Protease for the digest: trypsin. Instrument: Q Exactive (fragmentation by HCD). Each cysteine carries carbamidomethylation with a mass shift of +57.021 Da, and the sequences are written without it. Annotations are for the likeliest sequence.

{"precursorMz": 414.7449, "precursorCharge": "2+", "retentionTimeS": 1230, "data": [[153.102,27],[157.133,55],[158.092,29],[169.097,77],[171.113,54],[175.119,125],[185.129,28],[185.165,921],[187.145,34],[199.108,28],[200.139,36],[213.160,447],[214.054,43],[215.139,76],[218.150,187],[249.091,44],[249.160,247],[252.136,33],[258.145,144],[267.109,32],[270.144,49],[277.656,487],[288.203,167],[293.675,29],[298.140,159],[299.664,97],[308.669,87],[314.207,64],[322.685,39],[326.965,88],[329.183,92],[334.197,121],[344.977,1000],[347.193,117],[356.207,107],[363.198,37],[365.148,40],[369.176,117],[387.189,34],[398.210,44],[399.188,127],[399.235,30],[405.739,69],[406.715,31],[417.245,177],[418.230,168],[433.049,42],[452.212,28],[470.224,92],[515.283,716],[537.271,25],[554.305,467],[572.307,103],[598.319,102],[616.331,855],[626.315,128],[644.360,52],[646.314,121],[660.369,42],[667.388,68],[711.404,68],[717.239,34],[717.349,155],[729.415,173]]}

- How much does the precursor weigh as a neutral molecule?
  The value is 827.475 Da, the product of (m/z − 1.00728) and 2.

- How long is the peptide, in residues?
  A total of 8 residues.

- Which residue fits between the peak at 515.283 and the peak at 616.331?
  Gap 101.048: threonine (T), residue mass 101.048.

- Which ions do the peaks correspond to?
  169.097,int(PA)
171.113,int(TP-CO)
185.165,a2
187.145,int(LT-CO)
199.108,int(TP)
200.139,y2-H2O
213.160,b2
215.139,int(LT)
218.150,y2
252.136,int(TPA-H2O)
258.145,y5^2
270.144,int(TPA)
298.140,int(PAE)
299.664,y6-H2O^2
308.669,y6^2
314.207,b3
329.183,y3-H2O
347.193,y3
356.207,y7-H2O^2
369.176,int(PAEA)
399.188,int(TPAE)
405.739,precursor-H2O^2
418.230,y4
515.283,y5
598.319,y6-H2O
616.331,y6
711.404,y7-H2O
729.415,y7

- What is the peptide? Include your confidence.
  VLTPAEAK (confidence 99%)

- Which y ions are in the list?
  y2, y3, y4, y5, y6 and y7.